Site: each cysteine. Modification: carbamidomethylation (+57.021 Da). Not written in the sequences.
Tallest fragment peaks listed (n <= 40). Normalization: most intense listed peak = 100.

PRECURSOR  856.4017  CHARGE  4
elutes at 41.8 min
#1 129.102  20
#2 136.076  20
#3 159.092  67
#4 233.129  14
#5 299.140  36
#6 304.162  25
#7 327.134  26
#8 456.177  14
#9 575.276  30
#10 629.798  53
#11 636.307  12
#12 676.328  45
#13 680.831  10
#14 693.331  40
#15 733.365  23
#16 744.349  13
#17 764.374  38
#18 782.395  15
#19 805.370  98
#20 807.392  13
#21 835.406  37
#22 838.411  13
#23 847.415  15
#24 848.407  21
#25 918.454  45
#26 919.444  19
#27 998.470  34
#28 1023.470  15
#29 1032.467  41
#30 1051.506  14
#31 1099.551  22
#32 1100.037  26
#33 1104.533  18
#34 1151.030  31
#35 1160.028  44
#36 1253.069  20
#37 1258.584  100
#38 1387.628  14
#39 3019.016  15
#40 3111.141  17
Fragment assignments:
y2 +ER: 304.162
y5 +GVD: 575.276
y6 +T: 676.328
y7 +E: 805.370
y8 +I: 918.454
y9 +W: 1104.533
b11: 1051.506
b22++: 1032.467
b25++ +PSA: 1160.028
b26++ +W: 1253.069
b10-NH3: 919.444
b22-H2O++: 1023.470
b25-H2O++: 1151.030
W immonium: 159.092
Candidate: EVKPGAAEPGDSGPASSSHSSQPSAWIETGVDER (90%)
Mods: none
Theoretical neutral mass: 3421.5658 Da
Intensity explained: 44%
Backbone bonds with an ion: 8 of 33
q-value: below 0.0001
Protein: 2',5'-phosphodiesterase 12 (Pde12, Q3TIU4)
Residues: 199-232
Looks chimeric with: YYEPYYAAGPSYGGR (2+), giving b2 327.134, b3 456.177, y6 636.307, y7 693.331, y8 764.374, y9 835.406, y10 998.470, y12 1258.584, y13 1387.628

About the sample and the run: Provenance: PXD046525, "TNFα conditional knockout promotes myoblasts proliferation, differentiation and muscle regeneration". Species of origin: Mus musculus. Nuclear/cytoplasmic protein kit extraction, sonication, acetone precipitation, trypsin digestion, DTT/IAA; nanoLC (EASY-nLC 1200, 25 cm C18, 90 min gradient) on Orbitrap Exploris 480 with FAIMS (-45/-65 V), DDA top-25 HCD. Conditions of this sample: material: primary myoblasts; genotype: floxed control (Tnf flox); time: 2 days differentiation; extract: cytoplasmic protein fraction. For digestion, trypsin was used. Peptides were fragmented with HCD and the spectra were recorded on Orbitrap Exploris 480.